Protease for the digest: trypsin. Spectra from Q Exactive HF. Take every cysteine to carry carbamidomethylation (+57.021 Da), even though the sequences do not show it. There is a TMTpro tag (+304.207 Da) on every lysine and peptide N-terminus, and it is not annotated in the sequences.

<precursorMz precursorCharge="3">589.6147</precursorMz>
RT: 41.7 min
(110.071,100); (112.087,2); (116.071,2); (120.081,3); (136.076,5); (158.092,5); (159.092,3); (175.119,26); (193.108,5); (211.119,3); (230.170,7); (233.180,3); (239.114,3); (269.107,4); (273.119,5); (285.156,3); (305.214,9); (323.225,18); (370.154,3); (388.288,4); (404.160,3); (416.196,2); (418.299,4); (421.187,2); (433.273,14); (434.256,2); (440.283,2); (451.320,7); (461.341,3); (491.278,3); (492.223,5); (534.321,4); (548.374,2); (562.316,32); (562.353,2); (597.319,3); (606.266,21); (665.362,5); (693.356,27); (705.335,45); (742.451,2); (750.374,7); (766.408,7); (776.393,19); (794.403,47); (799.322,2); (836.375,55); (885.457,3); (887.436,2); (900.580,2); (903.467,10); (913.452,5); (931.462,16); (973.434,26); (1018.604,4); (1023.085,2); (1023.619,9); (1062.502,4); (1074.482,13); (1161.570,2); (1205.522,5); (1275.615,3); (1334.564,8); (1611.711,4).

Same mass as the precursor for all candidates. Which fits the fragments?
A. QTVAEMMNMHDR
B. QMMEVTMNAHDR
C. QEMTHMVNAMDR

Answer: C
For the b and y ions, the match counts are 4 for A, 3 for B and 18 for C.

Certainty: secure
Fragment ions: 110.071 -> immonium H; 112.087 -> immonium R-NH3; 158.092 -> y1-NH3; 175.119 -> y1; 211.119 -> int TH-CO; 239.114 -> int TH; 269.107 -> int HM; 273.119 -> y2-NH3; 285.156 -> int VNA; 305.214 -> intact tag; 370.154 -> int MTH; 404.160 -> y3-NH3; 416.196 -> int MVNA; 421.187 -> y3; 433.273 -> b1; 492.223 -> y4; 534.321 -> a2; 562.316 -> b2; 606.266 -> y5; 665.362 -> a3; 693.356 -> b3; 705.335 -> y6; 766.408 -> a4; 776.393 -> b4-H2O; 794.403 -> b4; 836.375 -> y7; 903.467 -> a5; 913.452 -> b5-H2O; 931.462 -> b5; 973.434 -> y8; 1062.502 -> b6; 1074.482 -> y9; 1161.570 -> b7; 1205.522 -> y10; 1275.615 -> b8; 1334.564 -> y11